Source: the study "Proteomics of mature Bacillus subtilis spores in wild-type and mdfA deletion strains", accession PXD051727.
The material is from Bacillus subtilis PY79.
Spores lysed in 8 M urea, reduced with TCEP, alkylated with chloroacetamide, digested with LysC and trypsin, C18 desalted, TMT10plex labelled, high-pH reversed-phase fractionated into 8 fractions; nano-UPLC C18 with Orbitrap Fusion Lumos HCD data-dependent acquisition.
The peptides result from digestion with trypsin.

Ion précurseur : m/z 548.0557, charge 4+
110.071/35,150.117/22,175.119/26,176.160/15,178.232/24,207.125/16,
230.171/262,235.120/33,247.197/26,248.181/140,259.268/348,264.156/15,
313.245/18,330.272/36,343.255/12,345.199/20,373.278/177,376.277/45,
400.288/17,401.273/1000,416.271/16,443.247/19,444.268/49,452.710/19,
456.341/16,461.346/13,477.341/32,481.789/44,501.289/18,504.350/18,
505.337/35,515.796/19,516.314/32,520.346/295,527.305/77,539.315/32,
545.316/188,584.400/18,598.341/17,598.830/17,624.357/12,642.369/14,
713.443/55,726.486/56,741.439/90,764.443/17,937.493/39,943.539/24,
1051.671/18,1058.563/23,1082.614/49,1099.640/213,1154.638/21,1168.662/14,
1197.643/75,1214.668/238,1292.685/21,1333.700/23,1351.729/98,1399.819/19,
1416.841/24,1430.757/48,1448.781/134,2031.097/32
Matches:
- [TMT6plex]-DVTPVPHN[Deamidated]GC[Carbamidomethyl]RPPK[TMT6plex]R [0.99]
Mods: a TMT 6/10/11-plex tag on the N-terminus, deamidation on N8, carbamidomethylation on C10 and a TMT 6/10/11-plex tag on K14
Calculated mass: 2188.1941 Da
Precursor mass error: -0.2 ppm
Explained intensity: 37%
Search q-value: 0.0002
Taxon: Bacillus subtilis
Precursor neutral mass: 2188.194 Da
Fragment annotation: 230.17: tag ion | 1214.67: y8 | 1099.64: y7 | 545.32: b3 | 1448.78: y10 | 1351.73: y9 | 741.44: b5 | 527.31: b3-H2O | 1197.64: y8-NH3 | 726.49: y4 | 713.44: a5 | 444.27: b2 | 1082.61: y7-NH3 | 110.07: imm(H) | 175.12: y1 | 345.20: b1 | 416.27: a2 | 642.37: b4 | 624.36: b4-H2O